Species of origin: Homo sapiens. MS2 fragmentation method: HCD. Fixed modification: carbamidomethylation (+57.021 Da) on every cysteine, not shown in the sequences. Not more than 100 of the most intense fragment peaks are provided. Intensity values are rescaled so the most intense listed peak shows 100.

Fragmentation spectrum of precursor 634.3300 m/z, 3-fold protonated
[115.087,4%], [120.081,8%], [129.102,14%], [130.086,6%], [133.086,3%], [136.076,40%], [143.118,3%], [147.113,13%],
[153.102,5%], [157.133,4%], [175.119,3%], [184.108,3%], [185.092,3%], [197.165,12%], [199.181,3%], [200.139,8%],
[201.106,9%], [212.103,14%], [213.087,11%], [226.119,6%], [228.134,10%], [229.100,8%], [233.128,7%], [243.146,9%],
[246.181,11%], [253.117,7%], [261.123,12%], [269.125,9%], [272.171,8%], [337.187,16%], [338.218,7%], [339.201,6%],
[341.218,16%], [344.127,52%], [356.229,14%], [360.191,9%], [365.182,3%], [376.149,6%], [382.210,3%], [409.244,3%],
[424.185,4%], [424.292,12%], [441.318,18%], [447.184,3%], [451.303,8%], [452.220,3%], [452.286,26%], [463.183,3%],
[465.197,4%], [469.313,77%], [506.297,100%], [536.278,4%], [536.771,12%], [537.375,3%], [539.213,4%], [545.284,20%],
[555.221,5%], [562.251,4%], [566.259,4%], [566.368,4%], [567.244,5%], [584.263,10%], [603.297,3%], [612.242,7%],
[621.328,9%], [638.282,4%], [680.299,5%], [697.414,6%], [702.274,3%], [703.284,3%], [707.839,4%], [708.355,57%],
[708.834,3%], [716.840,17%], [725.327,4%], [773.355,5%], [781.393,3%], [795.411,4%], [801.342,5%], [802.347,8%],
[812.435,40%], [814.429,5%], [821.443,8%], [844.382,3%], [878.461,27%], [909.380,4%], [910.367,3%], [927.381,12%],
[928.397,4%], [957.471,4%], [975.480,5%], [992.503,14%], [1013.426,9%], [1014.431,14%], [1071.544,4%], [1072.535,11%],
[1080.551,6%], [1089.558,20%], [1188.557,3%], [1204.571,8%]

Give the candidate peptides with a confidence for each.
KNLIPMDPNGLSDPYVK
Match probability: 0.99

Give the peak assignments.
506.297 is y4; 469.313 is b4; 708.355 is y6; 344.127 is internal-PMD; 136.076 is imm. Y; 812.435 is b7; 878.461 is y8; 452.286 is b4-17; 545.284 is y10^2; 1089.558 is y10; 441.318 is a4; 716.840 is y13^2; 341.218 is internal-NLI; 212.103 is internal-PN; 356.229 is b3; 992.503 is y9; 129.102 is y1-18; 147.113 is y1; 261.123 is internal-PY; 536.771 is y10-17^2; 246.181 is y2; 213.087 is internal-DP; 1072.535 is y10-17; 228.134 is internal-NL; 621.328 is y5; 201.106 is internal-PM-28; 243.146 is b2; 360.191 is internal-PYV; 269.125 is internal-PNG; 200.139 is internal-NL-28; 451.303 is b4-18; 229.100 is internal-PM; 821.443 is y7; 612.242 is internal-PMDPNG; 338.218 is b3-18; 233.128 is internal-PY-28; 339.201 is b3-17; 1080.551 is b10; 130.086 is y1-17; 697.414 is b6; 376.149 is internal-DPY; 226.119 is b2-17; 555.221 is internal-PMDPN; 975.480 is y9-17; 536.278 is y10-18^2; 707.839 is y13-18^2; 566.368 is b5; 795.411 is b7-17; 1071.544 is y10-18; 463.183 is internal-SDPY; 409.244 is y3; 382.210 is internal-PNGL; 185.092 is internal-DP-28; 184.108 is internal-PN-28

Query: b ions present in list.
b2, b3, b4, b5, b6, b7 and b10.

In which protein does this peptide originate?
Protein kinase C alpha type (PRKCA, P17252), residues 181 to 197.

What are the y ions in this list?
y1, y2, y3, y4, y5, y6, y7, y8, y9, y10 and y13.

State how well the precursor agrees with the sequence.
A theoretical m/z of 634.3328 puts the error at -4.3 ppm.